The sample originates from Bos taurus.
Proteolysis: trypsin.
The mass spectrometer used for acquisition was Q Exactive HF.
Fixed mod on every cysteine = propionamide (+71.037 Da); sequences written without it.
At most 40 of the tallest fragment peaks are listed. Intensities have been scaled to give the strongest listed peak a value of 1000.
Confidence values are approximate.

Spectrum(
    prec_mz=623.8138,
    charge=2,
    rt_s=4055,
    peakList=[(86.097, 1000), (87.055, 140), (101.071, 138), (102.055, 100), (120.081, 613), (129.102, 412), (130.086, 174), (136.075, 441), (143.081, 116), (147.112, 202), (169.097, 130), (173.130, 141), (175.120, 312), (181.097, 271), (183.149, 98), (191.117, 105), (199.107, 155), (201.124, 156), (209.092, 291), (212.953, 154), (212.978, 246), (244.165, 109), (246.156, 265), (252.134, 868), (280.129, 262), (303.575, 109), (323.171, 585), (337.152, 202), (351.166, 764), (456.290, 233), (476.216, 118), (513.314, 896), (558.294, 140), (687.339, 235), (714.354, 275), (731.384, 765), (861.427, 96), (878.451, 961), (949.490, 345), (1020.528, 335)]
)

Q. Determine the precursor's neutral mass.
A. 1245.613 Da, the result of (m/z minus 1.00728) times 2.

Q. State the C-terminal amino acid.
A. R (arginine).

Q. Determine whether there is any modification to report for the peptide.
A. Yes - dioxidation on W6.

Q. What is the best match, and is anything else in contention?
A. EPAAFW(+31.99)GPLAR, probability 0.90

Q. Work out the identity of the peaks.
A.
| m/z | ion |
|---|---|
| 86.097 | imm(L/I) |
| 102.055 | a(1) |
| 120.081 | imm(F) |
| 143.081 | int(AA) |
| 169.097 | int(PA) |
| 175.120 | y(1) |
| 199.107 | a(2) |
| 209.092 | b(2)-18 |
| 246.156 | y(2) |
| 280.129 | b(3)-18 |
| 351.166 | b(4)-18 |
| 456.290 | y(4) |
| 513.314 | y(5) |
| 714.354 | y(6)-17 |
| 731.384 | y(6) |
| 861.427 | y(7)-17 |
| 878.451 | y(7) |
| 949.490 | y(8) |
| 1020.528 | y(9) |

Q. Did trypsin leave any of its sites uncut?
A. No missed sites.

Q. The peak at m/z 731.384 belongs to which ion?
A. For m/z 731.384, the assignment is y(6): the last 6 residues (WGPLAR), charge 1+.